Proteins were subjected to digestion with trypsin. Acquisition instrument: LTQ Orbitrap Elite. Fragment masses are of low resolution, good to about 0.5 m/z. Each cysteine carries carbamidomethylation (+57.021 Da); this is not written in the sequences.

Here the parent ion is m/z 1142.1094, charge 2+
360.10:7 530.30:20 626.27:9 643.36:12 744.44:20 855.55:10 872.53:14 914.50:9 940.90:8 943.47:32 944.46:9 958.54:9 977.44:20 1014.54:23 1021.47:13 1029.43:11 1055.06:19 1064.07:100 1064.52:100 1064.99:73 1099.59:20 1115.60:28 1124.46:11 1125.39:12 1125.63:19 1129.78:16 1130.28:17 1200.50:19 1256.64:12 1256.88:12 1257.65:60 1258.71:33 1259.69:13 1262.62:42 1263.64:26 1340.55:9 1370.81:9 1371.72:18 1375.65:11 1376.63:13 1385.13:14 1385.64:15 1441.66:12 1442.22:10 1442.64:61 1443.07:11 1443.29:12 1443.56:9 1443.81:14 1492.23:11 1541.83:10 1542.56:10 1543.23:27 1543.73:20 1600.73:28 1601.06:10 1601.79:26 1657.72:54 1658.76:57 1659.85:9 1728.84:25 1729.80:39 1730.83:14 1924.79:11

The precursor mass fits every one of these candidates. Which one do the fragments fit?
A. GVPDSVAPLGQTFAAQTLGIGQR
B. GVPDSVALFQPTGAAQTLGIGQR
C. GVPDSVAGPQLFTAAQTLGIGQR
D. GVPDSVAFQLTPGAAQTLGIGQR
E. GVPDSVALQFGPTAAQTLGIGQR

Candidate C. Tally of matched b and y ions: 15 for A, 13 for B, 18 for C, 14 for D and 14 for E.

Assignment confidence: 99%
Peak identities: 360.10 [y3] | 530.30 [y5] | 626.27 [b7] | 643.36 [y6] | 744.44 [y7] | 872.53 [y8] | 914.50 [y18^2] | 943.47 [y9] | 944.46 [y9+i] | 1014.54 [y10] | 1021.47 [b11] | 1064.07 [y21^2] | 1115.60 [y11] | 1262.62 [y12] | 1263.64 [y12+i] | 1340.55 [b14] | 1375.65 [y13] | 1600.73 [y15] | 1657.72 [y16] | 1658.76 [y16+i] | 1728.84 [y17]